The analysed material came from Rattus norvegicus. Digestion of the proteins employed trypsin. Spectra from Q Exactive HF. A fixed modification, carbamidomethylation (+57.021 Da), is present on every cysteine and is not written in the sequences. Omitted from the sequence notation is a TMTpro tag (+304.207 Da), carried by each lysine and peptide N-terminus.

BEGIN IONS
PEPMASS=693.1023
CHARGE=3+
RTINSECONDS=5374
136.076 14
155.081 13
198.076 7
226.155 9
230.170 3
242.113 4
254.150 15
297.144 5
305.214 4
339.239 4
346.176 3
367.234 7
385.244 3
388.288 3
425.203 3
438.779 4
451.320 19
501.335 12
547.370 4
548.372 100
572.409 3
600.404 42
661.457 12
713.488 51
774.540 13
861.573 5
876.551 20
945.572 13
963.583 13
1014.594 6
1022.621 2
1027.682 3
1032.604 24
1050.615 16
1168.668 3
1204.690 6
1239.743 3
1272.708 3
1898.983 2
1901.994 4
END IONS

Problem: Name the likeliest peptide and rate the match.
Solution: PVVIYSSPGVLLPK
Probability: 0.99

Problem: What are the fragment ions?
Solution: 136.076 Y immonium | 155.081 PG internal | 242.113 SPG internal | 254.150 PGV internal | 305.214 tag ion | 367.234 PGVL internal | 451.320 y1 | 501.335 b2 | 548.372 y2 | 572.409 a3 | 600.404 b3 | 661.457 y3 | 713.488 b4 | 774.540 y4 | 876.551 b5 | 945.572 b6-H2O | 963.583 b6 | 1022.621 a7 | 1027.682 y7 | 1032.604 b7-H2O | 1050.615 b7 | 1204.690 b9

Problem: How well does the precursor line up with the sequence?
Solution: The m/z should be 693.1021 in theory, so the error is +0.3 ppm.

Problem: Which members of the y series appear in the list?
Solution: y1, y2, y3, y4 and y7.

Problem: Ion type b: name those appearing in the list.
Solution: b2, b3, b4, b5, b6, b7 and b9.